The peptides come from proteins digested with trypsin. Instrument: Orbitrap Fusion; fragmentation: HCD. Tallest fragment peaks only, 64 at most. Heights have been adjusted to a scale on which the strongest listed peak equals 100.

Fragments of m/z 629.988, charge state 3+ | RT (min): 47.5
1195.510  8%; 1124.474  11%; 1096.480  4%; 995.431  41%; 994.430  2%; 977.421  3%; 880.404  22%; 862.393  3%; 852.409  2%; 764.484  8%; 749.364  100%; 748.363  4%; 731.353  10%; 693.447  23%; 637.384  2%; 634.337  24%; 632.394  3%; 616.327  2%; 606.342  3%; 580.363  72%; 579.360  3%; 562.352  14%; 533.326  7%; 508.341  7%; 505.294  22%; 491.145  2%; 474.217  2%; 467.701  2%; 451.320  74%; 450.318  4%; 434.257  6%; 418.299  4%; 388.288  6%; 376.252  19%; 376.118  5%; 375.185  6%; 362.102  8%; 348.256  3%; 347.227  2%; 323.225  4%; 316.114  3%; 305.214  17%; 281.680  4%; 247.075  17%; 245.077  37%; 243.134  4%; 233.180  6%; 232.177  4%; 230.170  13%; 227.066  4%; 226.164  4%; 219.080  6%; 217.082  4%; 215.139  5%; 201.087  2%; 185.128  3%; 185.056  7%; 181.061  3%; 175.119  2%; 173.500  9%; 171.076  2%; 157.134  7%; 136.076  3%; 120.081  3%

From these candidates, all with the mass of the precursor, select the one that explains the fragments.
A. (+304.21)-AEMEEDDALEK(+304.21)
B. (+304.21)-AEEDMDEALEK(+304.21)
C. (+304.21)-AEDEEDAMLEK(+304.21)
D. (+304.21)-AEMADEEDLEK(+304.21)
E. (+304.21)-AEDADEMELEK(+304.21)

Option B, (+304.21)-AEEDMDEALEK(+304.21). Matched b and y ions stand at 10 for A, 14 for B, 9 for C, 8 for D and 8 for E.

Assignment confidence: high, 99%
Interpreted peaks: 451.320 [y1+ +K(+304.21)] | 226.164 [y1++] | 580.363 [y2+ +E] | 693.447 [y3+ +L] | 347.227 [y3++] | 764.484 [y4+ +A] | 376.252 [b1+ +(+304.21)-A] | 505.294 [b2+ +E] | 634.337 [b3+ +E] | 749.364 [b4+ +D] | 880.404 [b5+ +M] | 995.431 [b6+ +D] | 1124.474 [b7+ +E] | 1195.510 [b8+ +A] | 562.352 [y2-H2O+] | 281.680 [y2-H2O++] | 616.327 [b3-H2O+] | 731.353 [b4-H2O+] | 862.393 [b5-H2O+] | 977.421 [b6-H2O+] | 348.256 [a1+] | 606.342 [a3+] | 852.409 [a5+] | 1096.480 [a7+] | 157.134 [AL-CO internal] | 185.128 [AL internal] | 201.087 [EA internal] | 215.139 [LE-CO internal] | 217.082 [ED-CO internal] | 219.080 [DM-CO internal] | 227.066 [ED-H2O internal] | 243.134 [LE internal] | 245.077 [ED internal] | 247.075 [DM internal] | 316.114 [DEA internal] | 362.102 [DMD internal] | 376.118 [EDM internal] | 491.145 [EDMD internal] | 305.214 [tag ion]